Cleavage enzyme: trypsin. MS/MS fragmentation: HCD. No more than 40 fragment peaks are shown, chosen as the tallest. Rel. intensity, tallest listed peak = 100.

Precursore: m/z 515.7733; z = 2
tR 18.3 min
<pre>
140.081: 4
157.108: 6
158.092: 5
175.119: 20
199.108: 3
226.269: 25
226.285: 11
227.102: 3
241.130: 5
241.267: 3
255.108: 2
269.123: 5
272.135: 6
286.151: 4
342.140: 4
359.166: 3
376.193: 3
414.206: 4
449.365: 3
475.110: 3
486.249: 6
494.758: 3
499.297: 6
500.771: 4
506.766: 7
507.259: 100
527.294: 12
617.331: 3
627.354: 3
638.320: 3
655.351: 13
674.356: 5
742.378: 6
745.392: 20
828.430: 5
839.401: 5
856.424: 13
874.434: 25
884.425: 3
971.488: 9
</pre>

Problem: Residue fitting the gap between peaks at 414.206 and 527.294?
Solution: Observed difference: 113.088. Matching residue: leucine or isoleucine (L/I). Residue mass: 113.084.

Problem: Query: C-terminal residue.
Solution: That is arginine (R).

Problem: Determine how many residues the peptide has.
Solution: Peptide length = 9 residues.

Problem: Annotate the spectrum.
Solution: 175.12 (y1 +R); 376.19 (y3 +SN); 617.33 (y5 +LQ); 674.36 (y6 +G); 745.39 (y7 +A); 874.43 (y8 +E); 286.15 (b2 +RE); 414.21 (b4 +AG); 527.29 (b5 +L); 655.35 (b6 +Q); 742.38 (b7 +S); 856.42 (b8 +N); 157.11 (y1-H2O); 158.09 (y1-NH3); 272.14 (y2-NH3); 359.17 (y3-NH3); 486.25 (y4-H2O); 269.12 (b2-NH3); 638.32 (b6-NH3); 839.40 (b8-NH3); 499.30 (a5); 627.35 (a6); 828.43 (a8); 506.77 (prec-H2O++); 507.26 (prec-NH3++)

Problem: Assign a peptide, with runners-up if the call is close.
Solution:
1. REAGLQSNR, 0.99

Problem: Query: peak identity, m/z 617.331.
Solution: Ion y5 is the peak at m/z 617.331: the last 5 residues (LQSNR), charge 1+.

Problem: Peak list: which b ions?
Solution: b2, b4, b5, b6, b7 and b8.

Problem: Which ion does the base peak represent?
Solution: The ion at m/z 507.259 is prec-NH3++, corresponding to the whole peptide after loss of ammonia.